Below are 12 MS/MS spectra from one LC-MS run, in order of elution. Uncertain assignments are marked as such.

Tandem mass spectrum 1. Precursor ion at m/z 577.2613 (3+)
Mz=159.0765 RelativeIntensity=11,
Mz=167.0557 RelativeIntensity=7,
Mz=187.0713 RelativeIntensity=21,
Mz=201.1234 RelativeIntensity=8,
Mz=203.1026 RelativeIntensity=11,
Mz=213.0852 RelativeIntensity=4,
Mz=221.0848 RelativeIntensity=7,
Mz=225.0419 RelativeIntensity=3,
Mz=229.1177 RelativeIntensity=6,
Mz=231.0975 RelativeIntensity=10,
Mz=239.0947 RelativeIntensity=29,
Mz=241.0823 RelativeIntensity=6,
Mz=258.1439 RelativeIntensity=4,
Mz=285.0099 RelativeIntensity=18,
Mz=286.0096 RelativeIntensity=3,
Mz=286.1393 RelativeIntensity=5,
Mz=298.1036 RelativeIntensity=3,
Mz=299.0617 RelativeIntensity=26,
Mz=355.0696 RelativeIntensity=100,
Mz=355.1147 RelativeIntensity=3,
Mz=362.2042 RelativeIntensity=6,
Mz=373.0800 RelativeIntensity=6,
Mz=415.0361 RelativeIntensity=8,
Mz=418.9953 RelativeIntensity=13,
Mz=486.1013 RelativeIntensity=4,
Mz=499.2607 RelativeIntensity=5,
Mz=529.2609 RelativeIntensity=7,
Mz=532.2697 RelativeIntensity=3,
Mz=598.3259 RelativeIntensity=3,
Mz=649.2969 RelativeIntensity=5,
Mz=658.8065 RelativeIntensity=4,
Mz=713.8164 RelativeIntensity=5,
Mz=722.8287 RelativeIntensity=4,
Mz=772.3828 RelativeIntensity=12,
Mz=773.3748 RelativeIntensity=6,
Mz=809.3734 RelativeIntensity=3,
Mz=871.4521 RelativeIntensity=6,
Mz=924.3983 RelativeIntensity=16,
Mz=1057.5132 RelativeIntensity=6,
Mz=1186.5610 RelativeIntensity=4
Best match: GEVEEEGEVC[Propionamide]VHSQK (confidence 0.90)
Molecular formula: C70H112N20O29S; Mass error: -0.2 ppm; Intensity explained: 25%; Neutral mass: 1728.762 Da
Fragment matches:
a2 159.0765
b2 187.0713
a3 258.1439
b3 286.1393
y3 362.2042
y4 499.2607
y9++ 529.2609
y5 598.3259
y11-H2O++ 649.2969
y12-H2O++ 713.8164
y12++ 722.8287
y6 772.3828
y7 871.4521
y9 1057.5132
y10 1186.5610

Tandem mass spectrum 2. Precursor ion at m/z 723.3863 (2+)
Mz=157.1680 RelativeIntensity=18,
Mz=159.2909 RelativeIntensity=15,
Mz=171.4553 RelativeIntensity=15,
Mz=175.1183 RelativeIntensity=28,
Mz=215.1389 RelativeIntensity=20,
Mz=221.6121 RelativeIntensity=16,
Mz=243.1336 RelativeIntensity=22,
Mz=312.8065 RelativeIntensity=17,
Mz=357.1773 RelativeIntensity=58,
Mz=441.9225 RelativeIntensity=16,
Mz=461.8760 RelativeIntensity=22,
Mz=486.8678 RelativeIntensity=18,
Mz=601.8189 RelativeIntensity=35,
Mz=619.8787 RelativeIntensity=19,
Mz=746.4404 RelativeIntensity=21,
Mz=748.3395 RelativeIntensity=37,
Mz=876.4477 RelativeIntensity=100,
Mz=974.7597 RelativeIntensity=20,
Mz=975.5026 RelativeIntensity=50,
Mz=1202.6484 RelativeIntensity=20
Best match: LENLVKDEELSR with an M+1 precursor (confidence 0.99)
Molecular formula: C61H105N17O23; Intensity explained: 65%; Neutral mass: 1444.758 Da (M+1 peak)
Fragment matches:
y1 175.1183
a2 215.1389
b2 243.1336
b3 357.1773
y10++ 601.8189
y6 748.3395
y7 876.4477
y8 975.5026
y10 1202.6484

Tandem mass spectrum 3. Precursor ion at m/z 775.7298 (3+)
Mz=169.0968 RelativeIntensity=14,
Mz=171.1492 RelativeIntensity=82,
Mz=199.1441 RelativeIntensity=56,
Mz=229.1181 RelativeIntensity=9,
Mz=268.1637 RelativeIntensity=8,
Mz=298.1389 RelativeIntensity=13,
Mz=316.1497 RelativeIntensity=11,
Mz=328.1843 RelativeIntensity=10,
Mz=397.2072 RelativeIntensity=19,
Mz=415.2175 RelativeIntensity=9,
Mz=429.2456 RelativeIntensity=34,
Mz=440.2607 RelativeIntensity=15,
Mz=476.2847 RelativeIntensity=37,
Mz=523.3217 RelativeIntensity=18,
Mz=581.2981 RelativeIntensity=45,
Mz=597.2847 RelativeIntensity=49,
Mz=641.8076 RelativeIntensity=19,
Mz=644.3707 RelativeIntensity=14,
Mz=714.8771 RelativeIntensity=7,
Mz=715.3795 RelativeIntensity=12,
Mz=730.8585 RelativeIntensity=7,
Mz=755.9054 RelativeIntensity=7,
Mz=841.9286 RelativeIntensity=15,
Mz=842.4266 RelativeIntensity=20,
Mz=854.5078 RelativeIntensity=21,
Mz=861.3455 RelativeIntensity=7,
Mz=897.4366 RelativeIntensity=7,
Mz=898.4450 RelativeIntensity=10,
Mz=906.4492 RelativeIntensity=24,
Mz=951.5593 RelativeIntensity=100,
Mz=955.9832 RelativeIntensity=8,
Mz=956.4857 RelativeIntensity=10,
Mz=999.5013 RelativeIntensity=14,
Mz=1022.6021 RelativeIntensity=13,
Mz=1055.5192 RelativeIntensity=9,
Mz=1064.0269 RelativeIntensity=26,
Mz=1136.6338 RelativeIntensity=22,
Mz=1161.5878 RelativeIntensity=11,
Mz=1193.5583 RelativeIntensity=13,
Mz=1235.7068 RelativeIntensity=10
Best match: VVESVEGDTC[Propionamide]VNAPPISKPGQK (confidence 0.75)
Neutral mass: 2324.168 Da
Fragment matches:
internal AP 169.0968
a2 171.1492
b2 199.1441
internal VE 229.1181
internal VES-H2O 298.1389
internal VES 316.1497
b3 328.1843
b4-H2O 397.2072
b4 415.2175
y4 429.2456
y9++ 476.2847
internal PPISK 523.3217
y6 644.3707
y14++ 755.9054
y16++ 841.9286
y16++ M+1 842.4266
y8 854.5078
y17-H2O++ 897.4366
y17++ 906.4492
y9 951.5593
y18++ 955.9832
y18++ M+1 956.4857
y19++ 999.5013
y10 1022.6021
y20++ 1064.0269
y11 1136.6338
y12 1235.7068

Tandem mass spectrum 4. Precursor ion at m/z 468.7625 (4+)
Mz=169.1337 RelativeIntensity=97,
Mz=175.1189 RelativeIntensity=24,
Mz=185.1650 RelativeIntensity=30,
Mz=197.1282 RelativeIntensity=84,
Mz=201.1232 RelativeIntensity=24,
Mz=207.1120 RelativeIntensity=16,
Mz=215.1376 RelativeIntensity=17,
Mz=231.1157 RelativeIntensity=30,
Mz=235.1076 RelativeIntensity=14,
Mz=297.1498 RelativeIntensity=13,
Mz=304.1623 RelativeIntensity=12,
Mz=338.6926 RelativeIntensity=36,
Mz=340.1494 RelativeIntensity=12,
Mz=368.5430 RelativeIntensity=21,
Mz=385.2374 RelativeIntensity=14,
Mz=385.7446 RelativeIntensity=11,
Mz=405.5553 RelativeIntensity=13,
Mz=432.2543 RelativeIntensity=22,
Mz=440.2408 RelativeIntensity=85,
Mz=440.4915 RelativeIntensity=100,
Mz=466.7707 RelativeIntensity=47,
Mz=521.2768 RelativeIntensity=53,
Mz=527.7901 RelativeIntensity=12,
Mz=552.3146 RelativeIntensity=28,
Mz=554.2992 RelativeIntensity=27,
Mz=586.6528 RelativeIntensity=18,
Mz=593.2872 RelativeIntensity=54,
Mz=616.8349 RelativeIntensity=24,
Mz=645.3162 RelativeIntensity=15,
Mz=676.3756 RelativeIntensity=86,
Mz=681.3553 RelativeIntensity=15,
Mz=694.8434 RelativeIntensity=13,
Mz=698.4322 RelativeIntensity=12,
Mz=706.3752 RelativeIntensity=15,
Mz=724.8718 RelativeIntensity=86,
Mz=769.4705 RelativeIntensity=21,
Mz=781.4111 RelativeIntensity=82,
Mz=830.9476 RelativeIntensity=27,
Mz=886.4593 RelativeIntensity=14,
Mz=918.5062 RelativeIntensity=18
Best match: IPVLSEEGKEIPFKER with an M+1 precursor (confidence 0.99)
Molecular formula: C85H139N21O26; Intensity explained: 72%; Neutral mass: 1871.021 Da (M+1 peak)
Fragment matches:
internal PV-CO 169.1337
y1 175.1189
internal PV 197.1282
internal LS 201.1232
y2 304.1623
y5++ 338.6926
y9+++ 368.5430
y3 432.2543
y15++++ 440.2408
y15++++ M+1 440.4915
y13+++ 521.2768
y9++ 552.3146
y14+++ 554.2992
y15+++ 586.6528
y10++ 616.8349
y5 676.3756
y11++ 681.3553
y12++ 724.8718
y13++ 781.4111
y14++ 830.9476
y7 918.5062

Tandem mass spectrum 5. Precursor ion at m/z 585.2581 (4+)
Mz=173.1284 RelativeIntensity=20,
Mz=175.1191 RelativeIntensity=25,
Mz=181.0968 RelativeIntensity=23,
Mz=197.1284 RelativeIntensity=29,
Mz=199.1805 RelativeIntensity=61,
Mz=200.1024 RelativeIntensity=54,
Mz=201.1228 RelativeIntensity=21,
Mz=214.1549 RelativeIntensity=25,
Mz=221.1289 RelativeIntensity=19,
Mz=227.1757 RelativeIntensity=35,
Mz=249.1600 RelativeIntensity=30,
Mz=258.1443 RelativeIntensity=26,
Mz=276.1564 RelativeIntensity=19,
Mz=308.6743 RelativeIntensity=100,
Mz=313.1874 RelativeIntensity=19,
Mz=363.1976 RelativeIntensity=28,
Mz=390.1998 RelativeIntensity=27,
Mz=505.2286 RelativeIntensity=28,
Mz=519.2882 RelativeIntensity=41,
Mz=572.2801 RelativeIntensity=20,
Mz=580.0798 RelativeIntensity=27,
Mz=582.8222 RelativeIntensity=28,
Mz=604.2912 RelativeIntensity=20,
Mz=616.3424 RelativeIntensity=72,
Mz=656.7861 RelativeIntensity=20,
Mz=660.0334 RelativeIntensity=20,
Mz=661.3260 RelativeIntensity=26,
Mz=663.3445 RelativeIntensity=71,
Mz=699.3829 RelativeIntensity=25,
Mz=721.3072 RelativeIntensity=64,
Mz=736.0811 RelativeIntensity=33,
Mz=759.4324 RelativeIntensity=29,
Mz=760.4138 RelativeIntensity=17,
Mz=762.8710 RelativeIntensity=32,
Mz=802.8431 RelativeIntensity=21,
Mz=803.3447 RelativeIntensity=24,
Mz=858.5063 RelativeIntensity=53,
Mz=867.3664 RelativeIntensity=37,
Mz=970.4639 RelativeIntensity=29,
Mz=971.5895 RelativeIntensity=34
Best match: RYSDGDFRWEEYEVDGEGK with an M+1 precursor (confidence 0.90)
Molecular formula: C102H141N27O37; Intensity explained: 18%; Neutral mass: 2337.003 Da (M+1 peak)
Fragment matches:
y4 390.1998
y5 505.2286
y6 604.2912
b10++ 656.7861
b11++ 721.3072
b12++ 802.8431
b12++ M+1 803.3447
b13++ 867.3664

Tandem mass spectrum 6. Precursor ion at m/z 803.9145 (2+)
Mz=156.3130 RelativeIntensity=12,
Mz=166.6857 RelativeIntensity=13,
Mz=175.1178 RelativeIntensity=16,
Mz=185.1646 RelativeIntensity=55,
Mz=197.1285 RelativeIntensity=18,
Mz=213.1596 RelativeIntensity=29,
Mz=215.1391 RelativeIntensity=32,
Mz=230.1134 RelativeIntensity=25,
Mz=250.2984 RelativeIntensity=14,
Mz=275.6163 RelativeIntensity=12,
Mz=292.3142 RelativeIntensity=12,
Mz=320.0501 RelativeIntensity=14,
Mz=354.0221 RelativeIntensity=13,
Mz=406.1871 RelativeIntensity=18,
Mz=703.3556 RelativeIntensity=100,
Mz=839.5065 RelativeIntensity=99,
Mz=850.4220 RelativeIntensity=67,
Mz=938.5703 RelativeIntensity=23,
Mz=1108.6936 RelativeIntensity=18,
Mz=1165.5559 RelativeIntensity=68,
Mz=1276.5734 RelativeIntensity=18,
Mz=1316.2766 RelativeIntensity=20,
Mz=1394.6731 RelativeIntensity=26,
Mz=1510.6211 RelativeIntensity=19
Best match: VITQSDIFPSIC[Propionamide]GR (confidence 0.40)
Neutral mass: 1605.814 Da
Fragment matches:
y1 175.1178
a2 185.1646
internal IT-H2O 197.1285
b2 213.1596
internal IT 215.1391
internal TQ 230.1134
y3 406.1871
y6 703.3556
y7 850.4220
y10 1165.5559
y12 1394.6731

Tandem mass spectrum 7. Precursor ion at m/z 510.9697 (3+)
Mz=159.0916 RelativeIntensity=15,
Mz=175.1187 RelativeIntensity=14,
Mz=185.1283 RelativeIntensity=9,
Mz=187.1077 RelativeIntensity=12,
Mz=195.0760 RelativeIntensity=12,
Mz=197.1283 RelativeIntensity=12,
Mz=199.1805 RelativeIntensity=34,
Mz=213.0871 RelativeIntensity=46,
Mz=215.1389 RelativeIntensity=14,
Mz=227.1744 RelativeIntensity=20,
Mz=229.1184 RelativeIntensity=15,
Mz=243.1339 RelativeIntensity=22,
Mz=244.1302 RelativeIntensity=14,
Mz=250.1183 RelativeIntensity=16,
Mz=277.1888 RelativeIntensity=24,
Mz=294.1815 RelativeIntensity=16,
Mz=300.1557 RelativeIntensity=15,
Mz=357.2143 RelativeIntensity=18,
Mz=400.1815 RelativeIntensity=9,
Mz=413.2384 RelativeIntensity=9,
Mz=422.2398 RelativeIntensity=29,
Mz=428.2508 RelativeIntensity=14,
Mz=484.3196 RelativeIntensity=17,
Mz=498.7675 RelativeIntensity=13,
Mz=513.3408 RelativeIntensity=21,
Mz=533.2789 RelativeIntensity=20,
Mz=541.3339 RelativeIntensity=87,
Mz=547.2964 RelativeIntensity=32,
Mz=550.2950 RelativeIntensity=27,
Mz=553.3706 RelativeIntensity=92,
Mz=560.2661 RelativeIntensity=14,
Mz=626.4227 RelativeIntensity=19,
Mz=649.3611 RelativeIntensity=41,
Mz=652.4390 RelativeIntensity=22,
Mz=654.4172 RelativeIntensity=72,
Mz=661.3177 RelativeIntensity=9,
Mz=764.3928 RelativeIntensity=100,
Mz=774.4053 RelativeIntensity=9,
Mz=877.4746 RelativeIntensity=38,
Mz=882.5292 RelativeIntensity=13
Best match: [Carbamidomethyl]-EILKLIDFVVER (confidence 0.70) / E[Carbamidomethyl]ILKLIDFVVER (confidence 0.05)
Same sequence; the site is what is uncertain.
Neutral mass: 1529.887 Da
Fragment matches (top candidate):
y1 175.1187
b2 300.1557
b3 413.2384
a4 513.3408
b4 541.3339
a5 626.4227
y5 649.3611
b5 654.4172
y6 764.3928
y7 877.4746
b7 882.5292

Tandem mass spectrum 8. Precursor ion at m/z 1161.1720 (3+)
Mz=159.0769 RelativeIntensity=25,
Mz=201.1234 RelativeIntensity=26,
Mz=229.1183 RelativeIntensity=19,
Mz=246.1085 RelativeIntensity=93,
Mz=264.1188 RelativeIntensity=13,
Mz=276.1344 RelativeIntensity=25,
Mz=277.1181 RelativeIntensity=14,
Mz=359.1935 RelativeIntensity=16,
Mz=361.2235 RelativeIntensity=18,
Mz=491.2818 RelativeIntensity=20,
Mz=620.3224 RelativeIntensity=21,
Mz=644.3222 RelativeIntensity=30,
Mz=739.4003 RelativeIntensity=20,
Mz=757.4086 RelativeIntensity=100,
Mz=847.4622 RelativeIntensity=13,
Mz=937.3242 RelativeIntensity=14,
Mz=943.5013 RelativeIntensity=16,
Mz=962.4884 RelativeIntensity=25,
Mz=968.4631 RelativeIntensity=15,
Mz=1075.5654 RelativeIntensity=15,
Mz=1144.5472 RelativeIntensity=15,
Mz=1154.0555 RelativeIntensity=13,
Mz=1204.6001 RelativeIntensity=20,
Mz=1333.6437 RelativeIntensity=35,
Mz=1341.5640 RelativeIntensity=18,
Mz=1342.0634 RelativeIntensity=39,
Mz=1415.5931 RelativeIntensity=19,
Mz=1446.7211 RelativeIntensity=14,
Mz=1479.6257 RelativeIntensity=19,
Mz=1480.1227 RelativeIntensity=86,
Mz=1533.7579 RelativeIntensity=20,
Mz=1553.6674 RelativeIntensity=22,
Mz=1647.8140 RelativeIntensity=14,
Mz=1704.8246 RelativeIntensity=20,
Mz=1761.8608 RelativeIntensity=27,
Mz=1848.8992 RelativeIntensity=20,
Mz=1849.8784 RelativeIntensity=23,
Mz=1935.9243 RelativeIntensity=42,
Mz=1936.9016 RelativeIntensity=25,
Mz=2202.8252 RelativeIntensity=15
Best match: VEEASKIPDC[Propionamide]YEEEEEQEESKEFEFLSGT (confidence 0.35)
Neutral mass: 3480.494 Da
Fragment matches:
y2-H2O 159.0769
a2 201.1234
b2 229.1183
y3-H2O 246.1085
y3 264.1188
y4-H2O 359.1935
b6 644.3222
b7-H2O 739.4003
b7 757.4086
y10 1144.5472
b22++ 1341.5640
b22++ M+1 1342.0634
b24++ 1479.6257
y26-H2O++ 1553.6674

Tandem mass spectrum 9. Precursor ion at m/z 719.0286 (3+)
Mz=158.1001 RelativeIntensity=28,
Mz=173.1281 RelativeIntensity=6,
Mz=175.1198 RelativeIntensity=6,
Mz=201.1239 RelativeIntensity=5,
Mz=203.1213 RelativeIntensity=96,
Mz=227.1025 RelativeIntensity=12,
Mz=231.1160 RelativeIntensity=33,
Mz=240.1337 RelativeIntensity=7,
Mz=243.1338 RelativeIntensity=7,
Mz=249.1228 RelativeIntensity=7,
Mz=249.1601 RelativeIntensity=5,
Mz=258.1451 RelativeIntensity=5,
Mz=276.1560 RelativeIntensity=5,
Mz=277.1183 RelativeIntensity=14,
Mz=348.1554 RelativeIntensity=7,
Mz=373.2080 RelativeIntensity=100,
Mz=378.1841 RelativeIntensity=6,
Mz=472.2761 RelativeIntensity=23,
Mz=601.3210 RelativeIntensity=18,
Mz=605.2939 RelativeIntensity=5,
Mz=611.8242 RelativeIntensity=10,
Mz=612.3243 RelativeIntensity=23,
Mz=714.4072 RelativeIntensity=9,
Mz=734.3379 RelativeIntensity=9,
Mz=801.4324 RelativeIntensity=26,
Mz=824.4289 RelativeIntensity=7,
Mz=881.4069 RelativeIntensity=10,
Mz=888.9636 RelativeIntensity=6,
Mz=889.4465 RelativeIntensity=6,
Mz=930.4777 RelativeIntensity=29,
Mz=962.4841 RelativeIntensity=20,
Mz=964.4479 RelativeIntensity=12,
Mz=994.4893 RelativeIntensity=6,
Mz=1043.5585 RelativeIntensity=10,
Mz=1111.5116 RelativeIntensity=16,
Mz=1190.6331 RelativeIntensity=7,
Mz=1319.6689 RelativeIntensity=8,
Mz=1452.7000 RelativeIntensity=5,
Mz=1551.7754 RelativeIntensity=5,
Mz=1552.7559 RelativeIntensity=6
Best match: MVFEAEKEFIESIEVPEK with an M+1 precursor (confidence 0.99)
Molecular formula: C98H152N20O32S; Intensity explained: 78%; Neutral mass: 2154.064 Da (M+1 peak)
Fragment matches:
internal SI-CO 173.1281
internal SI 201.1239
a2 203.1213
internal PE 227.1025
b2 231.1160
internal IE 243.1338
internal FE-CO 249.1228
y2-H2O 258.1451
y2 276.1560
internal FE 277.1183
internal FEA 348.1554
y3 373.2080
b3 378.1841
y4 472.2761
y5 601.3210
y6 714.4072
y7 801.4324
y14++ 824.4289
y8 930.4777
y16++ 962.4841
b8 964.4479
y9 1043.5585
b9 1111.5116
y10 1190.6331
y11 1319.6689

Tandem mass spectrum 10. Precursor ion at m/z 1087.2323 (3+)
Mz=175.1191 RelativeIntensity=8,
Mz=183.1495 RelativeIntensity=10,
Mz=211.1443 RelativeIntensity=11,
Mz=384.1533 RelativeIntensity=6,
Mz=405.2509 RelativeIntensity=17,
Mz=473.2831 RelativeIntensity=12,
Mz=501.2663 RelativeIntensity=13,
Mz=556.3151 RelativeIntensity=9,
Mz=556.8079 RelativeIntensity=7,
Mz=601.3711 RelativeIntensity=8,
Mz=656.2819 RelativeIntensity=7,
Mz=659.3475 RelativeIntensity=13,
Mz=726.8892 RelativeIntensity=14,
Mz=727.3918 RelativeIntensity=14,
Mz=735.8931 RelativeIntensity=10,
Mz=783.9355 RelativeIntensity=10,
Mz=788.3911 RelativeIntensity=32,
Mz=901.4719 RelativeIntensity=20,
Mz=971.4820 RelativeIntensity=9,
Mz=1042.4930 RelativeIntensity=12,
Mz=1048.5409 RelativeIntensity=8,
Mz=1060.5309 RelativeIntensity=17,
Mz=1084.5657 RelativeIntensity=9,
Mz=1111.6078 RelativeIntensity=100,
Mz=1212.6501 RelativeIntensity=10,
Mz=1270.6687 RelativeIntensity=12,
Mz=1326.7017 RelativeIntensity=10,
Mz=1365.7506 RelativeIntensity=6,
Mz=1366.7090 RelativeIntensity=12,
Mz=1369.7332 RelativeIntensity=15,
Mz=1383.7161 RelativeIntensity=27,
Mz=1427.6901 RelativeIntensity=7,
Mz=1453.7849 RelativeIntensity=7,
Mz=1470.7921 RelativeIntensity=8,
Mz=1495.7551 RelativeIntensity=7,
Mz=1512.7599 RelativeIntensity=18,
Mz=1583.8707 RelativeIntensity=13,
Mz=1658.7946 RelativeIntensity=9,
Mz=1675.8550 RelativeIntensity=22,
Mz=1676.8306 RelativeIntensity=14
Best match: KYLPVDENTPIVTLYEGNTPLIEADNLAR with an M+1 precursor (confidence 0.99)
Molecular formula: C146H232N36O48; Intensity explained: 82%; Neutral mass: 3258.675 Da (M+1 peak)
Fragment matches:
y1 175.1191
internal LP-CO 183.1495
internal LP 211.1443
b3 405.2509
y4 473.2831
y10++ 556.3151
b5 601.3711
y6 659.3475
b13-H2O++ 726.8892
b13-NH3++ 727.3918
b13++ 735.8931
b14-NH3++ 783.9355
y7 788.3911
y8 901.4719
b9 1060.5309
y10 1111.6078
y11 1212.6501
b11 1270.6687
y12 1326.7017
y13-NH3 1366.7090
b12 1369.7332
y13 1383.7161
b13 1470.7921
y14-NH3 1495.7551
y14 1512.7599
b14 1583.8707
y15-NH3 1658.7946
y15 1675.8550

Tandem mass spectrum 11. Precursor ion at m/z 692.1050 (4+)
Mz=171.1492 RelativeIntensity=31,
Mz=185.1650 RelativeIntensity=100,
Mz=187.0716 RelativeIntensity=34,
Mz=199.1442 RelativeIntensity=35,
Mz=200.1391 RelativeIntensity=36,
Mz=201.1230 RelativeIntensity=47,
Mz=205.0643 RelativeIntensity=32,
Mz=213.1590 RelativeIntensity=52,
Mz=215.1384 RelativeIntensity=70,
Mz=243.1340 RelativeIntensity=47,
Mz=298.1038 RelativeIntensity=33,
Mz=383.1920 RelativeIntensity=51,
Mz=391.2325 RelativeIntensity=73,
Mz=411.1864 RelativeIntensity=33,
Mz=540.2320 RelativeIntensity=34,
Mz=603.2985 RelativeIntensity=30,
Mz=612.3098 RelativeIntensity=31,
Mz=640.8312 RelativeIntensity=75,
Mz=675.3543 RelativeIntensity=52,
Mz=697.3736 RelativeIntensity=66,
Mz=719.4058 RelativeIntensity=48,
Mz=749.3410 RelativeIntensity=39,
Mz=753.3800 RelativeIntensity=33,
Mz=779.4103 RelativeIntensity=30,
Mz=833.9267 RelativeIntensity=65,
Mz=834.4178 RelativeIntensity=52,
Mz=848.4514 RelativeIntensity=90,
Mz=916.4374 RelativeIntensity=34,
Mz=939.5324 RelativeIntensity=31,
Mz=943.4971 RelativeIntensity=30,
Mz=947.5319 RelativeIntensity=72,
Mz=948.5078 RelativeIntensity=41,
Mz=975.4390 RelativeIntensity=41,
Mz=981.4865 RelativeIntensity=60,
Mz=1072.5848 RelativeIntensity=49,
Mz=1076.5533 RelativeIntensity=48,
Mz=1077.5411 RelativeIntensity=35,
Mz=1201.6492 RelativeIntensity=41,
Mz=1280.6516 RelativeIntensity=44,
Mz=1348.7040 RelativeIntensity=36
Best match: EGEIELAKEVGSELGFEVEEAKPFK with an M+1 precursor (confidence 0.90)
Molecular formula: C124H194N28O43; Intensity explained: 54%; Neutral mass: 2764.391 Da (M+1 peak)
Fragment matches:
b2 187.0716
internal AK 200.1391
internal EI-CO 215.1384
internal EI 243.1340
b3-H2O 298.1038
y3 391.2325
b4-H2O 411.1864
b5-H2O 540.2320
y10++ 612.3098
y11++ 640.8312
y12++ 697.3736
y6 719.4058
y13-NH3++ 753.3800
y21+++ 779.4103
y15++ 833.9267
y7 848.4514
y8 947.5319
b9-H2O 981.4865
y9 1076.5533
y11 1280.6516

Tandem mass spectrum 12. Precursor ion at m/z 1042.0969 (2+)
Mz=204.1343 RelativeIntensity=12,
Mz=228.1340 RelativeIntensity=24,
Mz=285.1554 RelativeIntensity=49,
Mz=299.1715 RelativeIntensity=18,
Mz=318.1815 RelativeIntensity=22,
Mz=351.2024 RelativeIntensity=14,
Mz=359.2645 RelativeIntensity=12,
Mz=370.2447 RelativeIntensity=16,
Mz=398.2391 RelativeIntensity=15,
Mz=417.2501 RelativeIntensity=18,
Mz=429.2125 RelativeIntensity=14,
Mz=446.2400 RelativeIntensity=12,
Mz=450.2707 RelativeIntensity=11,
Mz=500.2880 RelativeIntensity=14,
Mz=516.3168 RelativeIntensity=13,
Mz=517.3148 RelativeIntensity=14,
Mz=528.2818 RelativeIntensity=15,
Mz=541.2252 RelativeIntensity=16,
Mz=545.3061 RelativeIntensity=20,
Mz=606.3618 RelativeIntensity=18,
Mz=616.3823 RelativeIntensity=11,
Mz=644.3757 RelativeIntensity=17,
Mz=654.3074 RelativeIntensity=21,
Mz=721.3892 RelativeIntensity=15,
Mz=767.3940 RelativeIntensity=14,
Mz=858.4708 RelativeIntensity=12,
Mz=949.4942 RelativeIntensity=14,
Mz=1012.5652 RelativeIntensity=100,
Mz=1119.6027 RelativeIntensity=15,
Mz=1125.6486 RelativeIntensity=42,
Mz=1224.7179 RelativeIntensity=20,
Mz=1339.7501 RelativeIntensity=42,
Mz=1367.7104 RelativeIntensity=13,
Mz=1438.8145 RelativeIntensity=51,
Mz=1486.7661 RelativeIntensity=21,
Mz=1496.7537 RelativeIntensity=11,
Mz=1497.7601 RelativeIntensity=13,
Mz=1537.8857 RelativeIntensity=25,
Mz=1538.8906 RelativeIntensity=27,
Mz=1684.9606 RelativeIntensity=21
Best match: VQGLFVVDVLPEENAILVK with an M+1 precursor (confidence 0.99)
Molecular formula: C97H160N22O28; Intensity explained: 75%; Neutral mass: 2082.179 Da (M+1 peak)
Fragment matches:
b2 228.1340
b3 285.1554
internal QGL 299.1715
internal GLF 318.1815
y3 359.2645
a4 370.2447
b4 398.2391
internal GLFV 417.2501
internal QGLF 446.2400
a5 517.3148
b5-NH3 528.2818
internal PEENA 541.2252
b5 545.3061
a6 616.3823
b6 644.3757
internal PEENAI 654.3074
b8 858.4708
y9 1012.5652
y10 1125.6486
y11 1224.7179
y12 1339.7501
y13 1438.8145
y14 1537.8857
y14 M+1 1538.8906
y15 1684.9606

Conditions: organism=Aquifex aeolicus. Experimental condition: strain: VF5; material: cells; medium: SME mineral medium with H2/CO2 and thiosulfate; time: late exponential phase; extract: soluble fraction. Cleaved with trypsin. Which instrument and fragmentation? Q Exactive and HCD.